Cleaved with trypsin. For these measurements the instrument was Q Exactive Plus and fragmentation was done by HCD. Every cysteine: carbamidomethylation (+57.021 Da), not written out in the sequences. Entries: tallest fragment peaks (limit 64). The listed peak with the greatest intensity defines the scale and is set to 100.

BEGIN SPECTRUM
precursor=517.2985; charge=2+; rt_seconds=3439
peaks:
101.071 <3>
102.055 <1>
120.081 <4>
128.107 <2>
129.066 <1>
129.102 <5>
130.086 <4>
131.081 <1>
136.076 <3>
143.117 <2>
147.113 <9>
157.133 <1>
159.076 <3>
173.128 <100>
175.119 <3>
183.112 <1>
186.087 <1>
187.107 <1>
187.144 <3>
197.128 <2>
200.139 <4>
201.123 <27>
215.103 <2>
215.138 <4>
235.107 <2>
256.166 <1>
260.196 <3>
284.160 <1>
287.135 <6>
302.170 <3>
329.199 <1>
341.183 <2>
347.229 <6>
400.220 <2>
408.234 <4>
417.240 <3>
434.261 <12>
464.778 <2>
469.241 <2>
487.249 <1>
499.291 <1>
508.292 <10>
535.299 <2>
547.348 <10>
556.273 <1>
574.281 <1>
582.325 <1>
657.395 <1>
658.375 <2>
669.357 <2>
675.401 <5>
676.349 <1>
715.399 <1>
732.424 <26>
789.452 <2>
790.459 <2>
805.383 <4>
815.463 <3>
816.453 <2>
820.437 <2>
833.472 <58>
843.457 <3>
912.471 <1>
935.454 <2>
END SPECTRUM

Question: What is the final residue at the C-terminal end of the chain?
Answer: K (lysine).

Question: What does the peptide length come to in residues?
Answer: A total of 10 residues.

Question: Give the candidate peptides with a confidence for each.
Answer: SLTGQLSSLK
Chance of being right: 99%
Not ruled out: none in contention

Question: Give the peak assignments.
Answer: {"173.128": "a2", "833.472": "y8", "201.123": "b2", "732.424": "y7", "434.261": "y4", "547.348": "y5", "508.292": "p-H2O++", "147.113": "y1", "347.229": "y3", "287.135": "int(TGQ)", "675.401": "y6", "129.102": "y1-H2O", "215.138": "int(LT)", "130.086": "y1-NH3", "408.234": "y8-H2O++", "159.076": "int(TG)", "302.170": "b3", "101.071": "immonium Q", "815.463": "y8-H2O", "417.240": "y8++", "187.144": "int(LT-CO)", "260.196": "y2", "464.778": "y9-H2O++", "669.357": "b7-H2O", "658.375": "y6-NH3", "400.220": "int(LTGQ)", "341.183": "b4-H2O", "197.128": "int(LT-H2O)", "816.453": "y8-NH3", "469.241": "b5-H2O", "131.081": "int(TG-CO)", "329.199": "y6-H2O++", "582.325": "b6-H2O", "186.087": "int(GQ)", "715.399": "y7-NH3", "284.160": "b3-H2O", "657.395": "y6-H2O", "183.112": "b2-H2O", "487.249": "b5"}

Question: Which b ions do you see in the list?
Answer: b2, b3 and b5.